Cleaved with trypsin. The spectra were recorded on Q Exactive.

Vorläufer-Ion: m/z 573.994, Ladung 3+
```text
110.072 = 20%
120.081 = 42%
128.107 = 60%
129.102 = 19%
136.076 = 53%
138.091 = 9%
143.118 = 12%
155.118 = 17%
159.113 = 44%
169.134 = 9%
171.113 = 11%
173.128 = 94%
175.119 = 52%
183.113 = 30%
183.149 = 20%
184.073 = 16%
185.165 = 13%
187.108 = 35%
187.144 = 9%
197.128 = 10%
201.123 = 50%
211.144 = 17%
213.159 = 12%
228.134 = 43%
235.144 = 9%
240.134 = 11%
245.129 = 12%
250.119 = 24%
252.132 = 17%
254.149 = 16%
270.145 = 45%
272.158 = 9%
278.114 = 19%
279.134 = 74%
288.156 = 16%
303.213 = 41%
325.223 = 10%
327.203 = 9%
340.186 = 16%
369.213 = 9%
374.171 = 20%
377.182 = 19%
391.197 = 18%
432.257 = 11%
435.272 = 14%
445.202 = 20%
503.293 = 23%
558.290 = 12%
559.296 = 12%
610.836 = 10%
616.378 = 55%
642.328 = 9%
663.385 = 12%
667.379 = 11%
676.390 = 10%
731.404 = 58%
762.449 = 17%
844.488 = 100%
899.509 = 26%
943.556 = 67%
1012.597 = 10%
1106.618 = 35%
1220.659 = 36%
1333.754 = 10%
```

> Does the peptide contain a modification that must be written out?
No, none.

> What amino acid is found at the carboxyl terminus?
Arginine (R)

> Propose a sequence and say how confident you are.
- VTSVINYVLDLAEKR (near certain, 99%)

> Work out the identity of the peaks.
- y7, 844.488
- a2, 173.128
- y8, 943.556
- y6, 731.404
- y5, 616.378
- imm. Y, 136.076
- y1, 175.119
- b2, 201.123
- b3-H2O, 270.145
- internal SV-CO, 159.113
- internal IN, 228.134
- y2, 303.213
- y10, 1220.659
- y9, 1106.618
- internal SV, 187.108
- b2-H2O, 183.113
- internal NY-CO, 250.119
- y4, 503.293
- internal NYV, 377.182
- internal NY, 278.114
- internal INY, 391.197
- b3, 288.156
- internal VI-CO, 185.165
- internal VI, 213.159
- y11^2, 667.379
- y3, 432.257
- y10^2, 610.836
- y11, 1333.754
- b4-H2O, 369.213
- internal VIN, 327.203

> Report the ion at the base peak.
The signal at m/z 844.488 corresponds to y7, namely the last 7 residues (LDLAEKR), charge 1+.

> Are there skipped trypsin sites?
Count: 1. Location: after K14.

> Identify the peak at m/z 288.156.
At m/z 288.156: b3, corresponding to the first 3 residues (VTS), charge 1+.